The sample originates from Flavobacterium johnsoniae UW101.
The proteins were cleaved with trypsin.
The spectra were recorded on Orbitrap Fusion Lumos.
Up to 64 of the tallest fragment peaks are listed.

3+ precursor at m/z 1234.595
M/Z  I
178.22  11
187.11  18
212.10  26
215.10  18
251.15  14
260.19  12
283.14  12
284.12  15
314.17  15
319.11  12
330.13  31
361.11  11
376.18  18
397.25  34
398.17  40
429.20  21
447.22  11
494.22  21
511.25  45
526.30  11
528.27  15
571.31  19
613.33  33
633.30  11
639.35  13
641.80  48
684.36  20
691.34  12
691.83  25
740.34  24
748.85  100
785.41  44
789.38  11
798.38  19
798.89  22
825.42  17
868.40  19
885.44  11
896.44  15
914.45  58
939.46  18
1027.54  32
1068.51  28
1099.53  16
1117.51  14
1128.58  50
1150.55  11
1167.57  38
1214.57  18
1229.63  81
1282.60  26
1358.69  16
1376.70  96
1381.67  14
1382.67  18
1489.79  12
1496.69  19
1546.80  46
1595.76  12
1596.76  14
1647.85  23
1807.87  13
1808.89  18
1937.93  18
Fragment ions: 260.19 is y2 +LK, 397.25 is y3 +H, 526.30 is y4 +E, 613.33 is y5 +S, 684.36 is y6 +A, 785.41 is y7 +T, 914.45 is y8 +E, 1027.54 is y9 +I, 1128.58 is y10 +T, 1229.63 is y11 +T, 1376.70 is y12 +F, 1489.79 is y13 +I, 1546.80 is y14 +G, 1647.85 is y15 +T, 1807.87 is y16 +C[+57.0215], 212.10 is b2 +NP, 283.14 is b3 +A, 398.17 is b4 +D, 511.25 is b5 +L, 639.35 is b6 +K, 825.42 is b7 +W, 939.46 is b8 +N, 1068.51 is b9 +E, 1167.57 is b10 +V, 1282.60 is b11 +D, 641.80 is b11^2, 1381.67 is b12 +V, 691.34 is b12^2, 1496.69 is b13 +D, 748.85 is b13^2, 1595.76 is b14 +V, 798.38 is b14^2, 896.44 is y8-H2O, 1358.69 is y12-H2O, 494.22 is b5-NH3, 1150.55 is b10-NH3, 633.30 is b11-NH3^2, 740.34 is b13-NH3^2, 789.38 is b14-H2O^2, 187.11 is int VD-CO, 215.10 is int VD, 251.15 is int HL, 284.12 is int PAD, 314.17 is int VDV, 319.11 is int C[+57.0215]TG, 330.13 is int DVD, 361.11 is int AEC[+57.0215], 429.20 is int VDVD, 798.89 is b14^2+i, 1382.67 is b12+i, 1596.76 is b14+i
Possible peptides:
  NPADLKWNEVDVDVVAEC[+57.0215]TGIFTTIETASEHLK - 99%
Formula: C162H253N41O56S; Calculated monoisotopic mass: 3700.7931 Da; Protein: Glyceraldehyde-3-phosphate dehydrogenase (Fjoh_4590, A5FB24); Protein positions: 80-112; Protein's organism: Flavobacterium johnsoniae; Observed mass: 3700.763 Da; Order not shown by the fragments: N1-P2, V15-E17, L32-K33